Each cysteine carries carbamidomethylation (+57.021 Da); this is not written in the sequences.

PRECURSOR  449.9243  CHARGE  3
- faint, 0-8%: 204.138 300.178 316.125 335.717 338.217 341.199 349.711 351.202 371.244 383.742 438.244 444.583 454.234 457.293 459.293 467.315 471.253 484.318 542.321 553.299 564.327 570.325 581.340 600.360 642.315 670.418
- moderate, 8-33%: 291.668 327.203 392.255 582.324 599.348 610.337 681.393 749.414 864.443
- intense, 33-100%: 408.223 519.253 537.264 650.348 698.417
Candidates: {"KNKIDVIEGFGK": 0.99}
Formula: C61H102N16O18; Calculated mass: 1346.7558 Da; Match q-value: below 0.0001; Measured neutral mass: 1346.751 Da; Order not fixed by the main ion series: N2-K3, F10-K12
Explained peaks:
y5	537.264
y6	650.348
b6	698.417
y4	408.223
y5-H2O	519.253
b5	599.348
b5-NH3	582.324
b6-NH3	681.393
y7	749.414
y8	864.443
b5-NH3++	291.668
y11++	610.337
y3	351.202
internal NKID	471.253
b3	371.244
b5++	300.178
b5-H2O	581.340
a6	670.418
b6-NH3++	341.199
b4	484.318
b6++	349.711

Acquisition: The biological source of the sample is Flavobacterium sp. F52. Conditions of this sample: material: whole cells; medium: minimal A medium with glucose. Proteins were cut into peptides with trypsin. MS used: Orbitrap Fusion.